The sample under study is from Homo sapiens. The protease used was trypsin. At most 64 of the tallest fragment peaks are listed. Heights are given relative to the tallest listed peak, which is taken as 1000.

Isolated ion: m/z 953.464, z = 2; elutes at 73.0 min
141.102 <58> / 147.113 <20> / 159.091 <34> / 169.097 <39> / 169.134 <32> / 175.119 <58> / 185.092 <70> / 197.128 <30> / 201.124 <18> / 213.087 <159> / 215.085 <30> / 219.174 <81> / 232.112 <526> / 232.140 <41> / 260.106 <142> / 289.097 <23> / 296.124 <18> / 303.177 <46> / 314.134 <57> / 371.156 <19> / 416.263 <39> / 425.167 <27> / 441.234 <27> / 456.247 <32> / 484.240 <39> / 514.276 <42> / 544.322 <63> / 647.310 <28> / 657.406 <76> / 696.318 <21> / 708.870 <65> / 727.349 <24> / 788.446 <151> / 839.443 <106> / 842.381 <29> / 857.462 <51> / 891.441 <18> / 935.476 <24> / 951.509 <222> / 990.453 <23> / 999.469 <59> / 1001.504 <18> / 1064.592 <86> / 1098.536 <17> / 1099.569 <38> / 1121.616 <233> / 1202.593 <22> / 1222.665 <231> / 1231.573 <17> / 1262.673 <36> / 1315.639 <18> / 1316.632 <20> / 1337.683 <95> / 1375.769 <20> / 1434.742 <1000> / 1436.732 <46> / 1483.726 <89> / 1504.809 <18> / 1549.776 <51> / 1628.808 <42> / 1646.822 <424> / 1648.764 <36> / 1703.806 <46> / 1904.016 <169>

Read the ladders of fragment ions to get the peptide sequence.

The uncharged mass of the precursor at m/z 953.464 (2+) is 1904.913 Da.

y fragments, read from the C-terminus, starting with one water and one proton (19.018):
y1 175.119: +156.101 = R
y2 232.140: +57.021 = G
y3 303.177: +71.037 = A
y4 416.263: +113.086 = L/I
y5 544.322: +128.059 = Q
y6 657.406: +113.084 = L/I
y7 788.446: +131.040 = M
y8 951.509: +163.063 = Y
y9 1064.592: +113.083 = L/I
y10 1121.616: +57.024 = G
y11 1222.665: +101.049 = T
y12 1337.683: +115.018 = D
y13 1434.742: +97.059 = P
y14 1549.776: +115.034 = D
y15 1646.822: +97.046 = P
What remains between the final y ion and the whole peptide (MH+)? 259.10 = possibly C(+57.02) + V, or M + Q

Reading, N- to C-terminus: <gap 259.10>PDPDTGLYMLQLAGR (unresolved stretches are given as masses). Any L could be I.

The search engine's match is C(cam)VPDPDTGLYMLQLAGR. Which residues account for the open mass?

Gap 259.10 -> C(cam)V (259.099)
The peptide's calculated mass is 1904.912 Da.

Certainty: 0.99
Assigned peaks: [(1434.74, "y13"), (232.11, "a2"), (1646.82, "y15"), (1121.62, "y10"), (1222.67, "y11"), (951.51, "y8"), (213.09, "int PD"), (788.45, "y7"), (260.11, "b2"), (1337.68, "y12"), (1064.59, "y9"), (657.41, "y6"), (185.09, "int PD-CO"), (708.87, "y13-H2O^2"), (544.32, "y5"), (175.12, "y1"), (314.13, "int PDT"), (1549.78, "y14"), (303.18, "y3"), (1628.81, "y15-H2O"), (232.14, "y2"), (416.26, "y4"), (484.24, "int PDTGL"), (169.13, "int VP-CO"), (197.13, "int VP"), (425.17, "int PDPD"), (371.16, "int PDTG"), (296.12, "int PDT-H2O")]